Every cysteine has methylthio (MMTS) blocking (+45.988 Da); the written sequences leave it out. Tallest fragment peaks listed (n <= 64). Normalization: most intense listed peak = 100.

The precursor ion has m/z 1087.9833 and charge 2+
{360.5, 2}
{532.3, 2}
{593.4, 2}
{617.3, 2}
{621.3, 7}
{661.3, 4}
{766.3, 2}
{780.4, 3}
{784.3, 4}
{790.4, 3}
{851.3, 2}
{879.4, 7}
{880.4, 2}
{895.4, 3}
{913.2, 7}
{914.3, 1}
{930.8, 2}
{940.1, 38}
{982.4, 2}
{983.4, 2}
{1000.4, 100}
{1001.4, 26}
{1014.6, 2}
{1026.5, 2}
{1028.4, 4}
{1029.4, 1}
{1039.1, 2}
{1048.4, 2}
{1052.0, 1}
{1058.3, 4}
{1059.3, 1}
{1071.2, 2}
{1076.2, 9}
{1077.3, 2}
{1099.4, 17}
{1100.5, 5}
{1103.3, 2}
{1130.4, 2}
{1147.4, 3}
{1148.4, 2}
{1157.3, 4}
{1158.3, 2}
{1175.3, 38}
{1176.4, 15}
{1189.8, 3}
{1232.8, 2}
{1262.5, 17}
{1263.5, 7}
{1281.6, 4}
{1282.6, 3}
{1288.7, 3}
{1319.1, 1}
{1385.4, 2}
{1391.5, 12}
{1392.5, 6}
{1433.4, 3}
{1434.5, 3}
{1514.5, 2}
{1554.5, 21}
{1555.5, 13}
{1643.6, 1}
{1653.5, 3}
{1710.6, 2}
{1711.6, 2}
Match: FCPAGVYEYVPLEEGDGQR
Assignment confidence: 99%
Elemental formula: C96H139N23O31S2
Calculated monoisotopic mass: 2173.9449 Da
Precursor error: +3.3 ppm
Bonds covered: 11 of 18
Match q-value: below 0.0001
Species: Bemisia tabaci
Order not fixed by the main ion series: F1-C2, P3-A4, P11-L12, G15-R19
Ion assignments:
mz,ion
532.3,y5
621.3,b6
661.3,y6
766.3,b7-H2O
784.3,b7
790.4,y7
895.4,b8-H2O
913.2,b8
914.3,b8 isotope
940.1,y17++
982.4,y9-H2O
1000.4,y9
1001.4,y9 isotope
1048.4,a9
1058.3,b9-H2O
1059.3,b9-H2O isotope
1076.2,b9
1077.3,b9 isotope
1099.4,y10
1100.5,y10 isotope
1147.4,a10
1157.3,b10-H2O
1158.3,b10-H2O isotope
1175.3,b10
1176.4,b10 isotope
1262.5,y11
1263.5,y11 isotope
1391.5,y12
1392.5,y12 isotope
1554.5,y13
1555.5,y13 isotope
1643.6,b14
1653.5,y14
1710.6,y15
1711.6,y15 isotope

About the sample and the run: The analysed material came from Bemisia tabaci. Adults ground in liquid nitrogen, TCA-acetone precipitation, urea solubilisation, DTT reduction, MMTS blocking, trypsin digestion, SPE desalting; nanoLC C18 on LTQ Orbitrap Velos, top-10 DDA, triplicate injections with blanks. Conditions of this sample: material: whole adult insects; medium: cotton seedlings. Digestion of the proteins employed trypsin. The experiment used LTQ Orbitrap Velos as its mass spectrometer. Low-resolution MS/MS; allow 0.5 m/z on fragment masses.